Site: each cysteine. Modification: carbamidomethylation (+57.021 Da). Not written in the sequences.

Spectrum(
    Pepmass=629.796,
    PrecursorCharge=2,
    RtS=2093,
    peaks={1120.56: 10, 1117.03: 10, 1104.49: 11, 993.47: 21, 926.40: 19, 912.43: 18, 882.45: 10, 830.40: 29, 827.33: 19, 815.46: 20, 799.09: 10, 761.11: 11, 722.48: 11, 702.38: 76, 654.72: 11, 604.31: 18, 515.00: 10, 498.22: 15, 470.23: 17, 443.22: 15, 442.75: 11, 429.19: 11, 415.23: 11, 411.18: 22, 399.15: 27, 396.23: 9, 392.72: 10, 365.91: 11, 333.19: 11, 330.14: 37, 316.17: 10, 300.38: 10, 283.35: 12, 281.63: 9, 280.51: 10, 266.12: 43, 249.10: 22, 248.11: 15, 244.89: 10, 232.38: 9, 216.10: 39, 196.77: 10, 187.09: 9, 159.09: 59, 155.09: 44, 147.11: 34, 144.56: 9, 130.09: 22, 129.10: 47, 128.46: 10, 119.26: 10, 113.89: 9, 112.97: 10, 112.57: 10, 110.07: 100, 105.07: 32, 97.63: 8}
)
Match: HQYPEGDVWK [very high]
Modifications: none
Formula: C58H79N15O17
Calculated monoisotopic mass: 1257.5778 Da
Bond coverage: 6 of 9
Order not fixed by the main ion series: H1-Q2, P4-E5, G6-D7
Labelled peaks: y1 (147.11), y2 (333.19), y5 (604.31), y7 (830.40), y8 (993.47), b2 (266.12), b3 (429.19), b7 (827.33), b8 (926.40), y1-H2O (129.10), y1-NH3 (130.09), y2-NH3 (316.17), y3-NH3 (415.23), y9-NH3 (1104.49), b2-H2O (248.11), b2-NH3 (249.10), b3-H2O (411.18), int PEGD (399.15), int PEGDV (498.22), imm. H (110.07), imm. W (159.09)

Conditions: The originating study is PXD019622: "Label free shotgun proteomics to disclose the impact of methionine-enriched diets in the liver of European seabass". Organism: Dicentrarchus labrax. Sample details: material: liver; time: 85 days of feeding. The digestion used trypsin. MS used: Q Exactive.